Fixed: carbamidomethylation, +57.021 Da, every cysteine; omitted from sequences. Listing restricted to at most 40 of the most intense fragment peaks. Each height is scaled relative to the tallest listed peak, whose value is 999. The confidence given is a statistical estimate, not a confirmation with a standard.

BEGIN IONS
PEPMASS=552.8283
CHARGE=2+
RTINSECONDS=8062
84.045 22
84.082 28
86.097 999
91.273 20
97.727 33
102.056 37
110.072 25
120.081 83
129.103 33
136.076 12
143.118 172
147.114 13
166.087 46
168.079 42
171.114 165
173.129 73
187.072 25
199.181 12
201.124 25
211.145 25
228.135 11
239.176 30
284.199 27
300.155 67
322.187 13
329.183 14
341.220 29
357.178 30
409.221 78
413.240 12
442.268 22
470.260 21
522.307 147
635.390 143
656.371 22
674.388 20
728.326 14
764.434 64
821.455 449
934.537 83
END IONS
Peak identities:
166.09  y1
322.19  y2
409.22  y3
522.31  y4
635.39  y5
764.43  y6
821.46  y7
934.54  y8
171.11  b2
284.20  b3
341.22  b4
470.26  b5
143.12  a2
442.27  a5
173.13  internal IS-CO
187.07  internal GE
201.12  internal IS
300.16  internal IGE
413.24  internal LIGE
84.05  immonium E-H2O
86.10  immonium L/I
102.06  immonium E
120.08  immonium F
First choice: GLIGEIISRF
ID confidence: 99%
Calculated mass: 1103.6339 Da
Precursor error: +7.4 ppm
Share of listed intensity explained: 88%
Bonds covered: 8 of 9
Species: Nematostella vectensis
Peptide ends: one end was not made by the enzyme
Residues whose order the peaks leave open: G1-L2

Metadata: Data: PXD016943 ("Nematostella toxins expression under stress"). The material is from Nematostella vectensis. The sample was digested using trypsin. These are HCD spectra acquired on Q Exactive.